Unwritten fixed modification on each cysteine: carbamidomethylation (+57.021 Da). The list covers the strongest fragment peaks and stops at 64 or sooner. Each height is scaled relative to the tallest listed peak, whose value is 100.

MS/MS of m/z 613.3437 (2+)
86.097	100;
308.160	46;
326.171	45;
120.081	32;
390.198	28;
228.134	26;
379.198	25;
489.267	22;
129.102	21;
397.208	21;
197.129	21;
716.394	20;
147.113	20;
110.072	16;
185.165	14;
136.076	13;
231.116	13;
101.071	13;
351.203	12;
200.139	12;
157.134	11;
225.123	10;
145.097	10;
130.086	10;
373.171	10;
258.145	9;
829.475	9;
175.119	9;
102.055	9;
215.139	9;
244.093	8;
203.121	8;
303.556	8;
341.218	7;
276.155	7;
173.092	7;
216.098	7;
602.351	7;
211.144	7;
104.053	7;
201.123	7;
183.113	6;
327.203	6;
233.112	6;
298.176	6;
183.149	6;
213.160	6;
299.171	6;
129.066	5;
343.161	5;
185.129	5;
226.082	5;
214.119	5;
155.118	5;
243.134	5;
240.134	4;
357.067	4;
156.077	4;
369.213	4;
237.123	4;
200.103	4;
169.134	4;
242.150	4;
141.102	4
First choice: (pyro)-QITALNIVNEK [0.99]
Modifications: cyclisation to pyroglutamate on the N-terminus; Error: +1.2 ppm; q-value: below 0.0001
Fragment ions: immonium L/I 86.097, immonium Q 101.071, immonium E 102.055, y1-H2O 129.102, y1-NH3 130.086, int. TA-CO 145.097, y1 147.113, int. AL-CO 157.134, int. TA 173.092, int. AL 185.129, int. IV-CO 185.165, a2 197.129, int. LN-CO 200.139, int. IV 213.160, int. VN 214.119, int. IT 215.139, int. NE-CO 216.098, b2 225.123, int. NE-H2O 226.082, int. LN 228.134, int. NE 244.093, y2-H2O 258.145, y2 276.155, a3 298.176, int. ALN 299.171, b3-H2O 308.160, b3 326.171, int. NIV 327.203, int. LNI 341.218, int. VNE 343.161, a4 369.213, y3-NH3 373.171, b4-H2O 379.198, y3 390.198, b4 397.208, y4 489.267, y5 602.351, y6 716.394, y7 829.475

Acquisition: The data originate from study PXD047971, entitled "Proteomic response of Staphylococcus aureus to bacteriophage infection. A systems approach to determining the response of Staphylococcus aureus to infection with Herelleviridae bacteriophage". Species sampled: Staphylococcus aureus. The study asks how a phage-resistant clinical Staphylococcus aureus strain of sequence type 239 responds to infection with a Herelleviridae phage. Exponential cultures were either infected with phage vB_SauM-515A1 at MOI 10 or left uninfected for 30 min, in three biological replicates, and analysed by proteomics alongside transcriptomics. Experimental condition: strain: SA191REV (sequence type 239); material: cells; medium: LB. For digestion, trypsin was used. Which instrument? Q Exactive HF.